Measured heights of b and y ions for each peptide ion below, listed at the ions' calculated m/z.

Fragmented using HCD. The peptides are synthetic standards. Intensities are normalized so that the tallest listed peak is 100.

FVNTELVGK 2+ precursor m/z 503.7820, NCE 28
147.11; 4 <y1> | 204.13; 20 <y2> | 247.14; 6 <b2> | 303.20; 9 <y3> | 361.19; 10 <b3> | 416.29; 7 <y4> | 462.23; 3 <b4> | 545.33; 15 <y5>
646.38; 100 <y6> | 704.36; 3 <b6> | 803.43; 2 <b7>

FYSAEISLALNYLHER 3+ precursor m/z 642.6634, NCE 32
175.12; 19 <y1> | 311.14; 36 <b2> | 441.22; 31 <y3> | 554.30; 26 <y4> | 608.33; 26 <y10^2> | 664.87; 34 <y11^2> | 717.37; 39 <y5> | 808.43; 26 <y14^2>
831.41; 56 <y6> | 944.49; 64 <y7> | 1015.53; 100 <y8> | 1128.62; 38 <y9> | 1215.65; 63 <y10>

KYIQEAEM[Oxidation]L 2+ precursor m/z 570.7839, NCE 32
132.10; 27 <y1> | 279.14; 66 <y2> | 292.17; 18 <b2> | 367.20; 5 <b6^2> | 405.25; 27 <b3> | 408.18; 4 <y3> | 533.31; 18 <b4> | 662.35; 36 <b5>
733.39; 44 <b6> | 862.43; 100 <b7> | 1009.47; 17 <b8>

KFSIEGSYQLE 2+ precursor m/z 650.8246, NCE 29
148.06; 71 <y1> | 261.14; 100 <y2> | 276.17; 5 <b2> | 303.17; 1 <b5^2> | 363.20; 4 <b3> | 375.20; 3 <b7^2> | 389.20; 6 <y3> | 456.73; 5 <b8^2>
476.29; 12 <b4> | 520.76; 12 <b9^2> | 552.27; 3 <y4> | 577.30; 6 <b10^2> | 605.33; 16 <b5> | 662.35; 6 <b6> | 696.32; 1 <y6> | 749.38; 40 <b7>
825.36; 2 <y7> | 912.45; 34 <b8> | 1040.50; 94 <b9> | 1153.59; 14 <b10>

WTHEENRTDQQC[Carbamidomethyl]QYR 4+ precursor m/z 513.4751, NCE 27
175.12; 16 <y1> | 313.64; 11 <y4^2> | 338.18; 62 <y2> | 377.67; 2 <y5^2> | 390.50; 5 <b9^3> | 425.19; 6 <b3> | 433.19; 25 <b10^3> | 441.70; 8 <y6^2>
466.24; 89 <y3> | 475.88; 12 <b11^3> | 477.21; 2 <b7^2> | 529.22; 2 <b12^3> | 554.24; 3 <b4> | 585.25; 40 <b9^2> | 588.59; 11 <y13^3> | 622.27; 24 <y14^3>
626.26; 100 <b14^3> | 626.27; 100 <y4> | 649.28; 89 <b10^2> | 683.28; 2 <b5> | 713.31; 44 <b11^2> | 754.33; 13 <y5> | 793.33; 8 <b12^2> | 813.85; 5 <y12^2>

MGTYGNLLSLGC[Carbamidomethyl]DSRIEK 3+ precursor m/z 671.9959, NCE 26
147.11; 11 <y1> | 189.07; 17 <b2> | 276.16; 3 <y2> | 290.12; 16 <b3> | 316.69; 3 <y5^2> | 482.73; 4 <y8^2> | 539.27; 3 <y9^2> | 582.79; 11 <y10^2>
632.37; 6 <y5> | 639.33; 28 <y11^2> | 695.87; 11 <y12^2> | 747.40; 3 <y6> | 752.89; 21 <y13^2> | 781.40; 97 <y14^2> | 862.94; 79 <y15^2> | 913.46; 41 <y16^2>
941.97; 100 <y17^2> | 964.45; 14 <y8> | 1077.54; 4 <y9> | 1164.57; 12 <y10> | 1277.65; 5 <y11>

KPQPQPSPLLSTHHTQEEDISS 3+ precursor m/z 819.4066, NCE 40
106.05; 34 <y1> | 193.08; 83 <y2> | 226.15; 41 <b2> | 290.17; 13 <b5^2> | 338.69; 4 <b6^2> | 354.21; 100 <b3> | 382.21; 20 <b7^2> | 430.73; 16 <b8^2>
487.28; 6 <b9^2> | 543.82; 4 <b10^2> | 579.32; 85 <b5> | 763.41; 43 <b7> | 774.92; 5 <b14^2> | 825.44; 8 <b15^2> | 889.47; 6 <b16^2> | 973.55; 34 <b9>
1076.03; 12 <b19^2> | 1086.63; 6 <b10> | 1164.56; 5 <y21^2> | 1274.71; 9 <b12> | 1411.77; 6 <b13>

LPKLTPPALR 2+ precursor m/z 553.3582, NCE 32
175.12; 5 <y1> | 211.14; 7 <b2> | 277.18; 1 <y5^2> | 288.20; 1 <y2> | 327.70; 1 <y6^2> | 339.24; 14 <b3> | 359.24; 1 <y3> | 448.29; 14 <y8^2>
452.32; 11 <b4> | 456.29; 2 <y4> | 466.30; 1 <b9^2> | 496.82; 32 <y9^2> | 553.35; 100 <y5> | 654.39; 33 <y6> | 767.48; 33 <y7> | 818.51; 1 <b8>
895.57; 15 <y8> | 931.60; 1 <b9> | 992.63; 2 <y9>

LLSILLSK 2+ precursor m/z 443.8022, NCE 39
147.11; 22 <y1> | 227.18; 36 <b2> | 234.14; 76 <y2> | 314.21; 100 <b3> | 347.23; 43 <y3> | 427.29; 14 <b4> | 460.31; 29 <y4> | 573.40; 6 <y5>
660.43; 31 <y6> | 773.51; 5 <y7>

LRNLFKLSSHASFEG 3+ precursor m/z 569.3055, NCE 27
205.08; 17 <y2> | 270.19; 3 <b2> | 352.15; 11 <y3> | 386.75; 4 <b6^2> | 443.29; 27 <b7^2> | 497.32; 16 <b4> | 531.76; 6 <y10^2> | 598.85; 42 <b10^2>
634.37; 44 <b11^2> | 644.39; 49 <b5> | 677.88; 68 <b12^2> | 751.42; 100 <b13^2> | 772.48; 16 <b6> | 815.94; 24 <b14^2> | 821.34; 15 <y8> | 934.43; 16 <y9>

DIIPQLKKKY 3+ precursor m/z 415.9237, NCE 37
182.08; 29 <y1> | 229.12; 22 <b2> | 310.18; 28 <y2> | 404.26; 4 <y6^2> | 438.27; 21 <y3> | 452.78; 100 <y7^2> | 509.33; 6 <y8^2> | 566.37; 14 <y4>
679.45; 20 <y5> | 807.51; 9 <y6> | 904.56; 9 <y7>

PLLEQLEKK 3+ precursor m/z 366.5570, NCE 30
138.11; 8 <y2^2> | 147.11; 51 <y1> | 211.14; 100 <b2> | 275.21; 67 <y2> | 324.23; 49 <b3> | 404.25; 39 <y3> | 444.26; 33 <y7^2> | 453.27; 40 <b4>
500.81; 18 <y8^2> | 517.33; 45 <y4> | 581.33; 12 <b5> | 645.39; 16 <y5> | 774.44; 51 <y6> | 887.52; 14 <y7>

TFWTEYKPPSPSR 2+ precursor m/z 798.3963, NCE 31
175.12; 3 <y1> | 249.12; 9 <b2> | 320.67; 1 <y6^2> | 359.20; 4 <y3> | 435.20; 8 <b3> | 446.24; 1 <y4> | 530.77; 1 <y9^2> | 536.25; 5 <b4>
543.29; 6 <y5> | 581.30; 7 <y10^2> | 619.30; 1 <b10^2> | 640.34; 100 <y6> | 665.29; 6 <b5> | 674.34; 18 <y11^2> | 747.87; 2 <y12^2> | 768.44; 17 <y7>
828.36; 5 <b6> | 931.50; 19 <y8> | 956.45; 2 <b7> | 1053.50; 1 <b8> | 1060.54; 11 <y9> | 1161.59; 16 <y10> | 1347.67; 8 <y11>

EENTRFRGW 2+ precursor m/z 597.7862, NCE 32
205.10; 27 <y1> | 259.09; 27 <b2> | 262.12; 36 <y2> | 361.20; 6 <y5^2> | 411.72; 14 <y6^2> | 418.22; 20 <y3> | 467.23; 61 <b7^2> | 468.74; 88 <y7^2>
495.74; 53 <b8^2> | 533.26; 100 <y8^2> | 565.29; 63 <y4> | 630.28; 18 <b5> | 777.35; 6 <b6>